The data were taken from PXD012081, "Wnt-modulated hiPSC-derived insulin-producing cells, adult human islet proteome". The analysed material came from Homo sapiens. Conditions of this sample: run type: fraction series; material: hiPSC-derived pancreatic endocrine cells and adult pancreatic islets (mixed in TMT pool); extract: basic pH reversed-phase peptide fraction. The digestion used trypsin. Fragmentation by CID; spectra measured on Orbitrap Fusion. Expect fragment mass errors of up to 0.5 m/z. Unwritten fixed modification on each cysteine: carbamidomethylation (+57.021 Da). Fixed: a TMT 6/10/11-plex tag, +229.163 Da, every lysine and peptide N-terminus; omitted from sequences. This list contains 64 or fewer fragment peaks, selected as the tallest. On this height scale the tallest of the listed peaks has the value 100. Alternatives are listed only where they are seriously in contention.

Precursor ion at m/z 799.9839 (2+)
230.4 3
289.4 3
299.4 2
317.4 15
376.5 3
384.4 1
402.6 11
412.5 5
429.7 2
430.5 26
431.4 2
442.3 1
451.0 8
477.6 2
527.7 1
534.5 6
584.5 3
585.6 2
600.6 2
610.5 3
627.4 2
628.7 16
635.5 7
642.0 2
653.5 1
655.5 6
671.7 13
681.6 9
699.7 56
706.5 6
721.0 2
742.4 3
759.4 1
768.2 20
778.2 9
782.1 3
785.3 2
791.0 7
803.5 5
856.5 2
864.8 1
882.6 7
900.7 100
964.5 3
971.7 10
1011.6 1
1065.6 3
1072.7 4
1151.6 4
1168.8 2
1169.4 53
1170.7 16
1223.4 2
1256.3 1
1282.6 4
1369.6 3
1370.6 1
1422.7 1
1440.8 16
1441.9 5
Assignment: SLPTAPPATGTK
Estimated confidence: 99%
Not ruled out: n/a
Modifications: only the fixed ones
Formula: C66[13C]8H125N15[15N]2O21
Precursor mass error: +5.5 ppm
Share of listed intensity explained: 60%
Bonds covered: 9 of 11
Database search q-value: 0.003
Measured neutral mass: 1597.953 Da
Residues the ladder does not order: G10-T11
Peaks accounted for:
- 376.5: y1
- 534.5: y3
- 635.5: y4
- 706.5: y5
- 900.7: y7
- 451.0: y7 2+
- 971.7: y8
- 1072.7: y9
- 317.4: b1
- 430.5: b2
- 628.7: b4
- 699.7: b5
- 882.6: y7-H2O
- 412.5: b2-H2O
- 610.5: b4-H2O
- 681.6: b5-H2O
- 289.4: a1
- 600.6: a4
- 402.6: y6 2+ or a2
- 791.0: precursor-H2O 2+
- 431.4: b2 13C